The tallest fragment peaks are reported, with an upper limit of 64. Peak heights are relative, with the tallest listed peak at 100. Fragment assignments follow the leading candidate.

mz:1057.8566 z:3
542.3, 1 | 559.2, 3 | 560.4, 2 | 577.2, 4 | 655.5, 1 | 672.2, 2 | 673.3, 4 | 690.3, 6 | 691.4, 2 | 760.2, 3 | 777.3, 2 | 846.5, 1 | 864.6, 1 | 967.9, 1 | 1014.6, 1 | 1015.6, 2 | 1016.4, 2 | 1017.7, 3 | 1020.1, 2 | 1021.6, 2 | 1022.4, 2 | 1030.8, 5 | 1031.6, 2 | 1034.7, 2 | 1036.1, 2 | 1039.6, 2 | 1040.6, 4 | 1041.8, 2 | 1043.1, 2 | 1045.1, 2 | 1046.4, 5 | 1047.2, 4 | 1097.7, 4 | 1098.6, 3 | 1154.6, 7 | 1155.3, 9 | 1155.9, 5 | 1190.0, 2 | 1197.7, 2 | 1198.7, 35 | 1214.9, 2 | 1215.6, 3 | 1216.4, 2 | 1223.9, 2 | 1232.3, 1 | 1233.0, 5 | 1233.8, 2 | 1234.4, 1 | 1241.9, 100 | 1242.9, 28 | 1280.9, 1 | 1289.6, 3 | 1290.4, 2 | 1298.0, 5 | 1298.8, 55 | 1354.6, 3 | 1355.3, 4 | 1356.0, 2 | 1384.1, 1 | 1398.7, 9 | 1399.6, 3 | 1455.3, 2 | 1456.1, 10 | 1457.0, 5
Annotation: 577.2 = b5, 690.3 = b6, 691.4 = b6 13C, 777.3 = b7, 1017.7 = y18++, 1097.7 = y19++, 1154.6 = y20++, 1155.3 = b21++, 1241.9 = y22++, 1456.1 = y26++
Proposed peptide: NFDSLISSNC[Carbamidomethyl]TEELENAGVEVLKFTQVK
Confidence in the match: strong
Alternative assignments: -
Modifications: carbamidomethylation on C10
Precursor mass error: +1.2 ppm
Explained intensity: 37%
Backbone bonds with an ion: 8 of 27
Observed mass: 3170.548 Da
Residues whose order the peaks leave open: N1-F2, D3-L5, T11-V21, L22-K28

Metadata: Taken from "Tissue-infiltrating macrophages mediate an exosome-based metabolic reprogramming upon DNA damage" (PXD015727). Species of origin: Mus musculus. Sample details: run type: fraction series; material: bone marrow-derived macrophage conditioned medium; medium: serum-free medium; time: 24 hours culture; extract: SDS-PAGE gel slices, in-gel trypsin digest. Digest: trypsin. Mass spectrometer used: LTQ Orbitrap. Fragments were measured at unit resolution, so match them within 0.5 m/z.